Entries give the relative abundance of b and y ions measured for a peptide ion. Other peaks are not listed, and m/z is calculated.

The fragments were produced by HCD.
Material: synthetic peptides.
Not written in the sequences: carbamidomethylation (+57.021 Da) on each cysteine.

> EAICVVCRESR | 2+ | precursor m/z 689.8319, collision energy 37
Mz 175.119, intensity 390, id y1
Mz 201.087, intensity 789, id b2
Mz 262.151, intensity 999, id y2
Mz 314.171, intensity 170, id b3
Mz 354.166, intensity 20, id y5++
Mz 391.194, intensity 140, id y3
Mz 403.701, intensity 40, id y6++
Mz 453.235, intensity 80, id y7++
Mz 474.202, intensity 120, id b4
Mz 533.250, intensity 110, id y8++
Mz 547.295, intensity 30, id y4
Mz 559.260, intensity 20, id b9++
Mz 573.270, intensity 60, id b5
Mz 589.792, intensity 160, id y9++
Mz 625.311, intensity 360, id y10++
Mz 707.325, intensity 60, id y5
Mz 806.394, intensity 70, id y6
Mz 905.462, intensity 40, id y7
Mz 988.470, intensity 110, id b8
Mz 1065.493, intensity 60, id y8
Mz 1117.513, intensity 180, id b9
Mz 1204.545, intensity 80, id b10

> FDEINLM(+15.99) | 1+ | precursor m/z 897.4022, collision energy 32
Mz 166.053, intensity 649, id y1
Mz 263.103, intensity 659, id b2
Mz 279.137, intensity 470, id y2
Mz 392.145, intensity 999, id b3
Mz 393.180, intensity 190, id y3
Mz 505.229, intensity 150, id b4
Mz 619.272, intensity 120, id b5
Mz 732.356, intensity 110, id b6

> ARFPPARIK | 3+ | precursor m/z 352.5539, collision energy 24
Mz 147.113, intensity 80, id y1
Mz 188.111, intensity 20, id b3++
Mz 228.146, intensity 160, id b2
Mz 236.637, intensity 50, id b4++
Mz 244.171, intensity 20, id y4++
Mz 260.197, intensity 20, id y2
Mz 292.698, intensity 30, id y5++
Mz 341.224, intensity 80, id y6++
Mz 375.214, intensity 999, id b3
Mz 398.732, intensity 180, id b7++
Mz 414.758, intensity 20, id y7++
Mz 416.298, intensity 70, id y3
Mz 455.275, intensity 90, id b8++
Mz 472.267, intensity 30, id b4
Mz 487.335, intensity 370, id y4
Mz 492.809, intensity 10, id y8++
Mz 584.388, intensity 799, id y5
Mz 681.441, intensity 20, id y6

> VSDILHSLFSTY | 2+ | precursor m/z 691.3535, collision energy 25
Mz 182.081, intensity 729, id y1
Mz 187.108, intensity 130, id b2
Mz 283.129, intensity 859, id y2
Mz 302.135, intensity 110, id b3
Mz 370.161, intensity 270, id y3
Mz 415.219, intensity 70, id b4
Mz 433.243, intensity 40, id b8++
Mz 506.777, intensity 70, id b9++
Mz 517.229, intensity 100, id y4
Mz 528.303, intensity 40, id b5
Mz 550.293, intensity 60, id b10++
Mz 600.817, intensity 60, id b11++
Mz 665.362, intensity 150, id b6
Mz 717.345, intensity 20, id y6
Mz 752.394, intensity 130, id b7
Mz 854.404, intensity 100, id y7
Mz 865.478, intensity 450, id b8
Mz 967.488, intensity 110, id y8
Mz 1012.546, intensity 999, id b9
Mz 1080.572, intensity 40, id y9
Mz 1099.578, intensity 460, id b10
Mz 1195.599, intensity 140, id y10
Mz 1200.626, intensity 160, id b11
Mz 1282.631, intensity 120, id y11

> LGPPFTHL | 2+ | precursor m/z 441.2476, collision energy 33
Mz 132.102, intensity 90, id y1
Mz 171.113, intensity 120, id b2
Mz 269.161, intensity 360, id y2
Mz 307.668, intensity 260, id y5++
Mz 356.195, intensity 719, id y6++
Mz 370.208, intensity 220, id y3
Mz 517.277, intensity 120, id y4
Mz 614.330, intensity 999, id y5
Mz 711.382, intensity 240, id y6
Mz 750.393, intensity 30, id b7
Mz 768.404, intensity 220, id y7

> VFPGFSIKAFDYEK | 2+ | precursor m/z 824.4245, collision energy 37
Mz 147.113, intensity 899, id y1
Mz 247.144, intensity 250, id b2
Mz 276.155, intensity 340, id y2
Mz 439.219, intensity 629, id y3
Mz 474.271, intensity 340, id b9++
Mz 550.785, intensity 100, id y9++
Mz 554.246, intensity 400, id y4
Mz 624.319, intensity 160, id y10++
Mz 652.830, intensity 270, id y11++
Mz 701.356, intensity 839, id y12++
Mz 772.351, intensity 999, id y6
Mz 774.890, intensity 80, id y13++
Mz 900.446, intensity 919, id y7
Mz 1013.530, intensity 320, id y8
Mz 1100.562, intensity 509, id y9
Mz 1304.652, intensity 340, id y11
Mz 1401.705, intensity 290, id y12

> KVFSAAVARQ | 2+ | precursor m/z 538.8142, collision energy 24
Mz 147.076, intensity 50, id y1
Mz 228.171, intensity 280, id b2
Mz 303.178, intensity 40, id y2
Mz 374.215, intensity 120, id y3
Mz 375.239, intensity 100, id b3
Mz 425.233, intensity 30, id y8++
Mz 462.271, intensity 50, id b4
Mz 465.780, intensity 180, id b9++
Mz 473.283, intensity 130, id y4
Mz 533.308, intensity 110, id b5
Mz 544.320, intensity 280, id y5
Mz 604.345, intensity 50, id b6
Mz 615.357, intensity 170, id y6
Mz 702.389, intensity 340, id y7
Mz 703.414, intensity 120, id b7
Mz 774.451, intensity 20, id b8
Mz 849.458, intensity 999, id y8
Mz 930.552, intensity 30, id b9
Mz 948.526, intensity 420, id y9

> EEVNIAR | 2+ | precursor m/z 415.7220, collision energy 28
Mz 175.119, intensity 150, id y1
Mz 237.145, intensity 20, id y4++
Mz 246.156, intensity 549, id y2
Mz 259.092, intensity 160, id b2
Mz 286.679, intensity 90, id y5++
Mz 359.240, intensity 360, id y3
Mz 473.283, intensity 999, id y4
Mz 572.352, intensity 609, id y5
Mz 701.394, intensity 60, id y6

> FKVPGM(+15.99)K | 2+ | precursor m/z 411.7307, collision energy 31
Mz 147.113, intensity 90, id y1
Mz 276.171, intensity 440, id b2
Mz 294.148, intensity 80, id y2
Mz 338.197, intensity 90, id y6++
Mz 351.170, intensity 120, id y3
Mz 375.239, intensity 370, id b3
Mz 448.222, intensity 999, id y4
Mz 547.291, intensity 519, id y5
Mz 675.386, intensity 70, id y6

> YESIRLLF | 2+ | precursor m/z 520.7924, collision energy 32
Mz 166.086, intensity 240, id y1
Mz 279.170, intensity 20, id y2
Mz 293.113, intensity 180, id b2
Mz 325.169, intensity 20, id b5++
Mz 380.145, intensity 20, id b3
Mz 548.355, intensity 70, id y4
Mz 649.330, intensity 80, id b5
Mz 661.440, intensity 70, id y5
Mz 748.472, intensity 999, id y6
Mz 762.414, intensity 90, id b6
Mz 875.499, intensity 80, id b7
Mz 877.514, intensity 350, id y7

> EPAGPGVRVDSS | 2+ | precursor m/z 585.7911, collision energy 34
Mz 106.050, intensity 120, id y1
Mz 193.082, intensity 200, id y2
Mz 227.103, intensity 80, id b2
Mz 298.140, intensity 30, id b3
Mz 355.161, intensity 30, id b4
Mz 408.714, intensity 819, id y8++
Mz 437.225, intensity 150, id y9++
Mz 521.270, intensity 180, id y11++
Mz 563.278, intensity 360, id y5
Mz 662.347, intensity 180, id y6
Mz 719.368, intensity 470, id y7
Mz 816.421, intensity 999, id y8
Mz 873.442, intensity 629, id y9
Mz 944.480, intensity 619, id y10

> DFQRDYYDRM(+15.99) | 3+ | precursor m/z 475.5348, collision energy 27
Mz 166.053, intensity 50, id y1
Mz 263.103, intensity 60, id b2
Mz 274.135, intensity 10, id b4++
Mz 300.626, intensity 40, id y4++
Mz 322.154, intensity 60, id y2
Mz 331.648, intensity 20, id b5++
Mz 382.158, intensity 20, id y5++
Mz 391.161, intensity 20, id b3
Mz 437.181, intensity 310, id y3
Mz 517.722, intensity 170, id y7++
Mz 547.262, intensity 20, id b4
Mz 581.751, intensity 999, id y8++
Mz 600.245, intensity 300, id y4
Mz 655.285, intensity 70, id y9++
Mz 662.289, intensity 130, id b5
Mz 763.308, intensity 30, id y5
Mz 825.353, intensity 90, id b6
Mz 878.335, intensity 20, id y6